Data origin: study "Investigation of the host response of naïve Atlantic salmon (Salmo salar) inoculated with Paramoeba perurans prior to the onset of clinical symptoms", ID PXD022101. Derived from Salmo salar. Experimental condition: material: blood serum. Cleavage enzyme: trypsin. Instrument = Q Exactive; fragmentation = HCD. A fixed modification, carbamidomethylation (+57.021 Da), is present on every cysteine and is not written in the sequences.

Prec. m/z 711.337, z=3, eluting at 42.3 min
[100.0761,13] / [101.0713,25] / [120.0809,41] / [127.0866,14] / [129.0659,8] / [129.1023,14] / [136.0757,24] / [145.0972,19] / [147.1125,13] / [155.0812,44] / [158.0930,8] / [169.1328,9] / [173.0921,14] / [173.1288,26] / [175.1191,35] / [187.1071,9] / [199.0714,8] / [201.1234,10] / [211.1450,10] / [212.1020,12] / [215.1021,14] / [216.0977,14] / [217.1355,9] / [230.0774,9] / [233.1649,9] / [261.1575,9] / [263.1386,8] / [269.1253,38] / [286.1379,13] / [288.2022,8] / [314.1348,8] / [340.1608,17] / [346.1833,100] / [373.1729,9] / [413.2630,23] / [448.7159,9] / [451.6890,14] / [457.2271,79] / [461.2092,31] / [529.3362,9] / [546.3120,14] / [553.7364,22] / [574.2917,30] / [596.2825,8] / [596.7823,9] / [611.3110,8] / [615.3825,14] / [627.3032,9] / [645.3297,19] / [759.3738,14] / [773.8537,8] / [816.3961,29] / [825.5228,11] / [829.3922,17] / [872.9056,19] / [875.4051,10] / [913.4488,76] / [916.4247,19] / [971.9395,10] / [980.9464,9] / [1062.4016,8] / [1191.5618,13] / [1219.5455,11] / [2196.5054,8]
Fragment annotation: 346.1833 (y3), 457.2271 (y9++), 913.4488 (y9), 155.0812 (b2-H2O), 120.0809 (imm. F), 269.1253 (internal-PGN), 175.1191 (y1), 461.2092 (y4), 574.2917 (y5), 816.3961 (y8), 173.1288 (internal-SL-CO), 101.0713 (imm. Q), 136.0757 (imm. Y), 645.3297 (y6), 872.9056 (y16++), 916.4247 (y17++), 145.0972 (a2), 340.1608 (internal-PGNA), 829.3922 (y15++), 173.0921 (b2), 759.3738 (y7), 216.0977 (internal-QS), 1191.5618 (a11), 286.1379 (internal-IDG), 1219.5455 (b11), 211.1450 (internal-IP), 971.9395 (y18-NH3++), 201.1234 (internal-SL), 448.7159 (y9-NH3++), 158.0930 (y1-NH3)
Possible sequences: {"ATQSSLYEFGIPGNAIDGNR with a sodium ion in place of a proton (+21.982 Da) (unlocalised)": "fairly high, 90%"}
From protein: Uncharacterized protein isoform X1 (LOC106581121, A0A1S3NSH8)
Location: 189-208
Taxon: Salmo salar
Precursor neutral mass: 2130.989 Da